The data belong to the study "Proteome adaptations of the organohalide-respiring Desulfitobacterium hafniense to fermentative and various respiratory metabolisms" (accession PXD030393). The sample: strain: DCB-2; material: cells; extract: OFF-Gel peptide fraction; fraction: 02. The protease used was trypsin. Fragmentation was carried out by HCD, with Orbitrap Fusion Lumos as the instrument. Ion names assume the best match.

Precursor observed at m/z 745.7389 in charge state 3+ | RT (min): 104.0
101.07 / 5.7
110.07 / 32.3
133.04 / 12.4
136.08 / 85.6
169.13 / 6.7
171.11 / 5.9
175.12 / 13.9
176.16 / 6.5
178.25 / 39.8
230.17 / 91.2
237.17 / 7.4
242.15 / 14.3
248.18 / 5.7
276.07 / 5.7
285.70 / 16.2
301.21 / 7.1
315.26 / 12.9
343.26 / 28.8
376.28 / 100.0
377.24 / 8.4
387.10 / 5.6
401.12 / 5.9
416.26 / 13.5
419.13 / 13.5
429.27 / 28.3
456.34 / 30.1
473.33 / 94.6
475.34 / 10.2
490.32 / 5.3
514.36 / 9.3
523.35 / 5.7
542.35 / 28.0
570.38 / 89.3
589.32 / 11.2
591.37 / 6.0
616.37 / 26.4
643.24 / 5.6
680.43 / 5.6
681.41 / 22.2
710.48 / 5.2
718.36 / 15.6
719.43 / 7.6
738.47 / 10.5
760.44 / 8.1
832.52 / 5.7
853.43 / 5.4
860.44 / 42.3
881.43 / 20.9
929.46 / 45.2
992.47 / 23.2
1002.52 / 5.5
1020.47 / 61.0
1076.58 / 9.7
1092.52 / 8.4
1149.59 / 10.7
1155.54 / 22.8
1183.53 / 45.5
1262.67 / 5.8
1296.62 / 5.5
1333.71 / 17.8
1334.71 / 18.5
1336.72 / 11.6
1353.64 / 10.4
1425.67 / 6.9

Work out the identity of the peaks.
mz,ion
376.28,y1 +K(tmt)
473.33,y2 +P
237.17,y2^2+
570.38,y3 +P
285.70,y3^2+
343.26,b1 +(tmt)-I
456.34,b2 +L
616.37,b3 +C(cam)
860.44,b5 +ED
1020.47,b6 +C(cam)
1183.53,b7 +Y
1296.62,b8 +I
1353.64,b9 +G
680.43,y4-18
681.41,y4-17
881.43,y13-18^2+
315.26,a1
992.47,a6
1155.54,a7
171.11,internal-IG
242.15,internal-LQ
276.07,internal-DC(cam)
101.07,immonium Q
133.04,immonium C(cam)
136.08,immonium Y
230.17,whole tag

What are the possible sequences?
(tmt)-ILC(cam)EDC(cam)YIGALQPPK(tmt), 99%

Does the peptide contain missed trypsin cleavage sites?
Zero missed sites.

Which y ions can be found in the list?
y1, y2 and y3.